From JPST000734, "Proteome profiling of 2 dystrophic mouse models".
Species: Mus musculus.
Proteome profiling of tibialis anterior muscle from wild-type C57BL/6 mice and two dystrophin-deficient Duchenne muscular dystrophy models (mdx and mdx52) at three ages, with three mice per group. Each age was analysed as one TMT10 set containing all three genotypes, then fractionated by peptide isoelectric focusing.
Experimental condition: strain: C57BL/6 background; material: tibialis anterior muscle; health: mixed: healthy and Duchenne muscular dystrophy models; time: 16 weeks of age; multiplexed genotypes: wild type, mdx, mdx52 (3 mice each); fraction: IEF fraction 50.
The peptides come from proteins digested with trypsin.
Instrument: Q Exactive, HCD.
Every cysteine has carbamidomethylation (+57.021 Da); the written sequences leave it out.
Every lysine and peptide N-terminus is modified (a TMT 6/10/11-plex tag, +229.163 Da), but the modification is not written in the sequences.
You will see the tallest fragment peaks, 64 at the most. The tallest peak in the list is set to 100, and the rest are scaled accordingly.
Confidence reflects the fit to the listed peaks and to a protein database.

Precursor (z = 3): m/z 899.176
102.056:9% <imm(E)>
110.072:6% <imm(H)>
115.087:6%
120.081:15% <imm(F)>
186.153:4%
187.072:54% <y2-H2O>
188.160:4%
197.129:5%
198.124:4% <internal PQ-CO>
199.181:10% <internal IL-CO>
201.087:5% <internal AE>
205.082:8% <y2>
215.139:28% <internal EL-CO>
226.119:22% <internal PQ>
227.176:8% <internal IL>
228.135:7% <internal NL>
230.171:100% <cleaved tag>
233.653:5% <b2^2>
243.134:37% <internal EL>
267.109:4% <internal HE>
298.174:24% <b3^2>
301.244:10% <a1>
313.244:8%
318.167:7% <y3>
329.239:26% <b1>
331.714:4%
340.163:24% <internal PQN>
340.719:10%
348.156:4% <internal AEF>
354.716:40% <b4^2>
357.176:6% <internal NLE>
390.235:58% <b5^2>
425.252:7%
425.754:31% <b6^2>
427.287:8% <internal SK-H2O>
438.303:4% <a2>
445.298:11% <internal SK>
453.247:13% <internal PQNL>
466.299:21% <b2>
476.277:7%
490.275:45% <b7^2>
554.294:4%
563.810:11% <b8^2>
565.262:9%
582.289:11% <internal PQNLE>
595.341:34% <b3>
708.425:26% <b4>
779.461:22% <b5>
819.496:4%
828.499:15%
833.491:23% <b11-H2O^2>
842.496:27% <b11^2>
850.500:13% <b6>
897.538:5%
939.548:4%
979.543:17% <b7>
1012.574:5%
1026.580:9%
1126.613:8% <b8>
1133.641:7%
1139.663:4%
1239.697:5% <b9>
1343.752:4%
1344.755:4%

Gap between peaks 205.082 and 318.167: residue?
Here the gap is 113.085, a match for leucine or isoleucine (L/I) with its residue mass of 113.084.

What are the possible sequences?
VHELAAEFISKPQNLEILEG (confidence 99%)

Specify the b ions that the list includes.
b1, b2, b3, b4, b5, b6, b7, b8, b9 and b11.

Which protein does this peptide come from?
Titin (Ttn, A2ASS6), residues 14336 to 14355.

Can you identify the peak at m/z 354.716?
m/z 354.716 is labelled b4^2, which refers to the first 4 residues (VHEL), charge 2+.